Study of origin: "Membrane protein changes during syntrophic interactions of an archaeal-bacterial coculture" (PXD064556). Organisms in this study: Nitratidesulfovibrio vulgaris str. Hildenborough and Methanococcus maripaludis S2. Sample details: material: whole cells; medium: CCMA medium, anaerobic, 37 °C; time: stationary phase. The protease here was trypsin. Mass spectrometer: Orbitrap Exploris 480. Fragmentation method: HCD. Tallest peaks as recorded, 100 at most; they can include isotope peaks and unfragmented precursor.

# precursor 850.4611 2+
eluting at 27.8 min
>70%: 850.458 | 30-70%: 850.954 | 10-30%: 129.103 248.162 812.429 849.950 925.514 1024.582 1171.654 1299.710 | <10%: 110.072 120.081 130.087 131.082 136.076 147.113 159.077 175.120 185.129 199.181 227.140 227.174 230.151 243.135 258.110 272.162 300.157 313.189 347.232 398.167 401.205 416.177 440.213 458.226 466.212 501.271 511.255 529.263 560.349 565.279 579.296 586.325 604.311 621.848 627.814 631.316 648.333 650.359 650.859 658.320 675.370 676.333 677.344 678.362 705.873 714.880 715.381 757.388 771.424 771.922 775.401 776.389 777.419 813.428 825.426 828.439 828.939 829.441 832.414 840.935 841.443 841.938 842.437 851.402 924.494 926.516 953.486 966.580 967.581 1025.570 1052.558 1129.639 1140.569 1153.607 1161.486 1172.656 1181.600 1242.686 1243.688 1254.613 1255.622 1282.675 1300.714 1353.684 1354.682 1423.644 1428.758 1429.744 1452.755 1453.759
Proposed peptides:
1. SALEGAFVLHDNVVTK, 99%
Intensity explained: 76%
Bonds covered: 14 of 15
Species: Nitratidesulfovibrio vulgaris
Observed mass: 1698.908 Da
Peak labels: y1 147.113; y2 248.162; y3 347.232; y6 675.370; y7 812.429; y8 925.514; y9 1024.582; y10 1171.654; y10^2 586.325; y11 1242.686; y11^2 621.848; y12 1299.710; y12^2 650.359; y13 1428.758; y13^2 714.880; y14^2 771.424; b2 159.077; b3 272.162; b4 401.205; b5 458.226; b6 529.263; b7 676.333; b8 775.401; b11 1140.569; b12 1254.613; b12^2 627.814; b13 1353.684; b14 1452.755; y1-H2O 129.103; y1-NH3 130.087; y2-H2O 230.151; y12-NH3 1282.675; y13-H2O^2 705.873; b5-H2O 440.213; b6-H2O 511.255; b7-H2O 658.320; b8-H2O 757.388; a2 131.082; a6 501.271; parent^2 850.458; internal AL 185.129; internal LE 243.135; internal EGA 258.110; internal LEG 300.157; internal NVV 313.189; imm(H) 110.072; imm(F) 120.081; y12^2 13C 650.859; y13^2 13C 715.381; y14^2 13C 771.922; y7 13C 813.428; parent^2 13C 850.954; y8 13C 926.516; y10 13C 1172.656; y11 13C 1243.688; b12 13C 1255.622; y12 13C 1300.714; b13 13C 1354.682; b14 13C 1453.759